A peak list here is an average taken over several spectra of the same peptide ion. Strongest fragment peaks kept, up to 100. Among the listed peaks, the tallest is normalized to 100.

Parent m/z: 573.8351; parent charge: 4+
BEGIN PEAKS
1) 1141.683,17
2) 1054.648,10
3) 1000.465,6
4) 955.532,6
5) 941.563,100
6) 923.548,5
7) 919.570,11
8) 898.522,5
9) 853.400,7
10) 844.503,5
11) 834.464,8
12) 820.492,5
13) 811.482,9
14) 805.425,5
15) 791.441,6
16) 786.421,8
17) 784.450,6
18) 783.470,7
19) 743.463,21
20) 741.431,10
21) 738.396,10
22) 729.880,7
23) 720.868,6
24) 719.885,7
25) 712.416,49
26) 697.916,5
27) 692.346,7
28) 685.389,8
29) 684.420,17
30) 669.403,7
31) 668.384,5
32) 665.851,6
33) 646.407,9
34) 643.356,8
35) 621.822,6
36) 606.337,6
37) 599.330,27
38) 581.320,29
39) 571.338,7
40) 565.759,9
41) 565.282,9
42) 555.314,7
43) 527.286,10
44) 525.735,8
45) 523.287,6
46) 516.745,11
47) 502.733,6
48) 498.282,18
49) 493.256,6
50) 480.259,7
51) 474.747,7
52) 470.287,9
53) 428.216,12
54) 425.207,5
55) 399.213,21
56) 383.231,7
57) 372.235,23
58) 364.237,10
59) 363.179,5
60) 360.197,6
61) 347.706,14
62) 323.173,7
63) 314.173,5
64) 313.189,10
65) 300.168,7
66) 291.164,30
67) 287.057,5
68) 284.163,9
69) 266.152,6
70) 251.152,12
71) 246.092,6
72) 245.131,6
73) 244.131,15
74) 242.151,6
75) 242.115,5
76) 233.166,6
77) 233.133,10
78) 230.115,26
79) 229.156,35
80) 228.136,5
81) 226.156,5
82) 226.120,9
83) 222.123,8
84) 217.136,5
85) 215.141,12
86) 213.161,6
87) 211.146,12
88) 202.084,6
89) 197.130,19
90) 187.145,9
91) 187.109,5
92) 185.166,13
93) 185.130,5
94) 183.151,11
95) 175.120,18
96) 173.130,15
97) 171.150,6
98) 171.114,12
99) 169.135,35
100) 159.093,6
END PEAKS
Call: RGANVTLVSGPVSLPTPPFVKR
Confidence: confident, 99%
PTMs: none
Matched intensity: 58%
Bond coverage: 14 of 21
Protein's organism: Escherichia coli
Identified fragments: 169.135 [PV-CO internal], 175.120 [y1], 183.151 [LP-CO internal], 185.166 [LV-CO internal], 187.109 [VS internal], 187.145 [TL-CO internal], 197.130 [PV internal], 211.146 [LP internal], 213.161 [LV internal], 215.141 [TL internal], 217.136 [PF-CO internal], 226.120 [VSG-H2O internal], 242.115 [SGP internal], 244.131 [VSG internal], 245.131 [PF internal], 266.152 [PVS-H2O internal], 284.163 [PVS internal], 291.164 [b6-H2O++], 300.168 [b6++], 347.706 [b7-H2O++], 372.235 [y6++], 399.213 [b4], 470.287 [a5], 498.282 [b5], 571.338 [y10++], 581.320 [b6-H2O], 599.330 [b6], 646.407 [y5], 669.403 [y12++], 684.420 [a7], 697.916 [y13++], 712.416 [b7], 741.431 [y14++], 743.463 [y6], 811.482 [b8], 844.503 [y7], 898.522 [b9], 923.548 [y8-H2O], 941.563 [y8], 955.532 [b10], 1054.648 [y9], 1141.683 [y10]

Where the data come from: The biological material was derived from Escherichia coli. Fragmentation: HCD.